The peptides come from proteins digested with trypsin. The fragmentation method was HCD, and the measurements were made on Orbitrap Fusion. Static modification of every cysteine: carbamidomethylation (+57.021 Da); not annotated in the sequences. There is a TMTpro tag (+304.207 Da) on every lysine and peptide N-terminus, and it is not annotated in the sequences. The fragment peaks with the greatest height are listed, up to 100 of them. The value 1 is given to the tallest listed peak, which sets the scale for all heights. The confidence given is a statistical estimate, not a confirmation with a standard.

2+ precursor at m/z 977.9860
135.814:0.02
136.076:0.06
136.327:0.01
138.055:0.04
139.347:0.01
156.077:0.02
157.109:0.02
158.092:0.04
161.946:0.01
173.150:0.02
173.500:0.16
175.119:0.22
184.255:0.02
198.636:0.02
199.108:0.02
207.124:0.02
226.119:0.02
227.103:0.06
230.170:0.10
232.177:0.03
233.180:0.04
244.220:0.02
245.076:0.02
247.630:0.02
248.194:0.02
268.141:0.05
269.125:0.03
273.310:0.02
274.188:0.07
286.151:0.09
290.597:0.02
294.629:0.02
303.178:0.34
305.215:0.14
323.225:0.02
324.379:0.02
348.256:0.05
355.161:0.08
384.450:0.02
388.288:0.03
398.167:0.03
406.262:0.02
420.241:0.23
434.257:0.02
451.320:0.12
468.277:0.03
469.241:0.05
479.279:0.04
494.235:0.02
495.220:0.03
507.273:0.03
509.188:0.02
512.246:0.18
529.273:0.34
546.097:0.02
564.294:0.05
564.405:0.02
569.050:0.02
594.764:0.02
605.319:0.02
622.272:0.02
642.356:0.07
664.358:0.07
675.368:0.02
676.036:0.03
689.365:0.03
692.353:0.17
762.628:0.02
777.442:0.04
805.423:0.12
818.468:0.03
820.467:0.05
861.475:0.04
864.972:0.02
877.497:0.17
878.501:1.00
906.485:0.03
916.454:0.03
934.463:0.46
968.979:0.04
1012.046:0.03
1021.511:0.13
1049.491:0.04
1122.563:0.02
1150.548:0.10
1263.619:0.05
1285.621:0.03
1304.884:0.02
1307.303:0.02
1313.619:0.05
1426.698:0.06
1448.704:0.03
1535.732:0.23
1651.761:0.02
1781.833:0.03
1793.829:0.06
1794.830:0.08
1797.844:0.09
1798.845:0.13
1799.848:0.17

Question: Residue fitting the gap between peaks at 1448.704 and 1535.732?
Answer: The spacing of 87.028 matches serine (S), whose residue mass is 87.032.

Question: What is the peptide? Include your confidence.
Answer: DSGQLTDEYLPEQR, 99%

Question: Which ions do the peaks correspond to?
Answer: 175.119 is y1; 303.178 is y2; 529.273 is y4; 642.356 is y5; 934.463 is y7; 1049.491 is y8; 1263.619 is y10; 1448.704 is y12; 1535.732 is y13; 420.241 is b1; 507.273 is b2; 564.294 is b3; 692.353 is b4; 906.485 is b6; 1021.511 is b7; 1150.548 is b8; 1313.619 is b9; 1426.698 is b10; 157.109 is y1-H2O; 158.092 is y1-NH3; 286.151 is y2-NH3; 512.246 is y4-NH3; 916.454 is y7-H2O; 479.279 is a2; 664.358 is a4; 1122.563 is a8; 1285.621 is a9; 968.979 is precursor-H2O²⁺; 199.108 is internal PE-CO; 227.103 is internal PE; 245.076 is internal DE; 355.161 is internal PEQ; 509.188 is internal TDEY; 136.076 is imm Y; 305.215 is intact tag

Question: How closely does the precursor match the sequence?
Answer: Calc. m/z 977.9875, error -1.5 ppm.